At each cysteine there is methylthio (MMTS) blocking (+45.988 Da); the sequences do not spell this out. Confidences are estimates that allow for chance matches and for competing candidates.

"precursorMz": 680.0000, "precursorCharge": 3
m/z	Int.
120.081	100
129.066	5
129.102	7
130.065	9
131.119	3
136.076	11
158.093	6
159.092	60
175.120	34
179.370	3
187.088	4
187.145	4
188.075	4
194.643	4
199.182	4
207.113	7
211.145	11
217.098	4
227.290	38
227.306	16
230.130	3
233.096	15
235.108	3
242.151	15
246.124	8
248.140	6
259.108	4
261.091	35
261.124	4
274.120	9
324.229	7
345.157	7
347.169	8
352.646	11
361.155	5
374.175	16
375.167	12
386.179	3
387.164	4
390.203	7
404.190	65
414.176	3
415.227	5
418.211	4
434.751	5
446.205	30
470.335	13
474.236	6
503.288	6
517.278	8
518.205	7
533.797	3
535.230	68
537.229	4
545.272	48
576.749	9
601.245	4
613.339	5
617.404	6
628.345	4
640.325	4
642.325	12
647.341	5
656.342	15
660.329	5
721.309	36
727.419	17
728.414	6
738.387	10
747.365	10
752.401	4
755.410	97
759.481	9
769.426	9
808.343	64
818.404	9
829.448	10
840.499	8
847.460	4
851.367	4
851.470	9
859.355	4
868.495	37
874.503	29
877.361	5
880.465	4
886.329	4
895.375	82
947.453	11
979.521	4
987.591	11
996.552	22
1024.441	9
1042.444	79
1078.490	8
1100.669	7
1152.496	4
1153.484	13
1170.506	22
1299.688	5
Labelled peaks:
120.081	imm. F
136.076	imm. Y
158.093	y1-NH3
159.092	imm. W
175.120	y1
207.113	FS-CO internal
211.145	PL internal
217.098	FS-H2O internal
235.108	FS internal
242.151	IQ internal
246.124	SW-CO internal
261.124	PY internal
274.120	SW internal
324.229	PLI internal
347.169	y3
352.646	y6-NH3^2
361.155	y6^2
375.167	PYN internal
386.179	y4-H2O
387.164	y4-NH3
404.190	y4
446.205	PYNA internal
474.236	b4
517.278	a5
518.205	y5-NH3
535.230	y5
545.272	b5
576.749	y10-H2O^2
642.325	b6
656.342	PYNAPL internal
721.309	y6
727.419	a7
738.387	b7-NH3
747.365	y13^2
755.410	b7
808.343	y7
840.499	a8
851.470	b8-NH3
868.495	b8
877.361	y8-H2O
895.375	y8
979.521	b9-NH3
996.552	b9
1024.441	y9-H2O
1042.444	y9
1152.496	y10-H2O
1153.484	y10-NH3
1170.506	y10
Top candidate: VPYNAPLIQFSSWMGGDR
P(correct): 0.99
Modified residues: none
Chemical formula: C93H136N24O26S
Theoretical neutral mass: 2036.9778 Da
Intensity explained: 73%
Bonds covered: 13 of 17
Order taken from the database: V1-N4, G16-D17

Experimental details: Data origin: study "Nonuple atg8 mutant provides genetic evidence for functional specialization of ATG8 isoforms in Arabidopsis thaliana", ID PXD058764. The sample originates from Arabidopsis thaliana. Sample details: strain: Col-0; material: seedlings, 7-day-old; extract: streptavidin pull-down of biotinylated proteins, on-bead trypsin digest. Digestion: trypsin. The mass spectrometer used was Orbitrap Exploris 480, with HCD as the fragmentation method.